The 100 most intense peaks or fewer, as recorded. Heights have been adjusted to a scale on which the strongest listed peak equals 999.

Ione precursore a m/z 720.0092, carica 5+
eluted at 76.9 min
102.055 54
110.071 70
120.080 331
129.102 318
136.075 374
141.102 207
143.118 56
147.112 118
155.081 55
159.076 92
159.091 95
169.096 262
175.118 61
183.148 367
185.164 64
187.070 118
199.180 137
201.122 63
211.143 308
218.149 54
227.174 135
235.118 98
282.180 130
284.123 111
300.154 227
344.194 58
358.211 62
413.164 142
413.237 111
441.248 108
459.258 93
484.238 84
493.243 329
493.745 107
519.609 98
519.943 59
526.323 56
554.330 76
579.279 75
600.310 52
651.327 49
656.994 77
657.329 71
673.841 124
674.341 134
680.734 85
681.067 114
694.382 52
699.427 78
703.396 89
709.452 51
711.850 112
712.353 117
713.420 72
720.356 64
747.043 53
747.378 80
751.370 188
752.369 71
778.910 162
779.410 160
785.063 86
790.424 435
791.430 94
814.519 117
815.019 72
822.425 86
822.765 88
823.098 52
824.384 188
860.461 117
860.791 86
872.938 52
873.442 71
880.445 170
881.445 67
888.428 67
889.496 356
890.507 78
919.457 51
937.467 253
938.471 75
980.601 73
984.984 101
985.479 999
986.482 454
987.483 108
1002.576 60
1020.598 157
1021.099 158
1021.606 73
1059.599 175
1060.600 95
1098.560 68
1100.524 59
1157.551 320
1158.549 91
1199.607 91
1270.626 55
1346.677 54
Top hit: APLLGRKPFPLVKPLPGEEPLFTIPHTQEAFR (confidence 99%)
Mods: none; Molecular formula: C171H267N43O42; Monoisotopic mass: 3595.0079 Da; Error: +0.5 ppm; Matched intensity: 46%; Cleavages seen: 13 of 31; Source protein: Tyrosine-protein kinase BAZ1B (BAZ1B, Q9UIG0); Stretches of unproven order: A1-P2, L4-F9, P10-K13, P14-L15, P16-E19, P20-L21, T27-F31
Peak labels:
102.055 imm E
110.071 imm H
120.080 imm F
141.102 a2
169.096 b2
175.118 y1
282.180 b3
284.123 int. PGE
358.211 int. FPL
413.164 int. PGEE
459.258 int. PLFT
484.238 y8-H2O^2+
493.243 y8^2+
493.745 y8^2+ iso1
519.609 y13^3+
519.943 y13^3+ iso1
554.330 int. PFPLV
600.310 y10^2+
656.994 y17^3+
657.329 y17^3+ iso1
673.841 y11^2+
674.341 y11^2+ iso1
680.734 b19^3+
681.067 b19^3+ iso1
709.452 b13^2+
751.370 y6
752.369 y6 iso1
778.910 y13^2+
779.410 y13^2+ iso1
814.519 b15^2+
815.019 b15^2+ iso1
888.428 y7
980.601 b9
984.984 y17^2+
985.479 y8
986.482 y8 iso1
987.483 y8 iso2
1020.598 b19^2+
1021.099 b19^2+ iso1
1021.606 b19^2+ iso2
1098.560 y9
1199.607 y10
1346.677 y11

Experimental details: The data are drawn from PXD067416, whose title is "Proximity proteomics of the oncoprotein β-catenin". Sample: Homo sapiens. Recorded for this sample: strain: HEK293T; material: cells, streptavidin pull-down of biotinylated proteins; treatment: biotin; dose: 500 µM biotin; time: 3 h biotin labelling; medium: DMEM with 10% fetal bovine serum. Peptides were generated by digestion with trypsin. Tandem mass spectra were obtained on LTQ Orbitrap Velos by means of HCD fragmentation.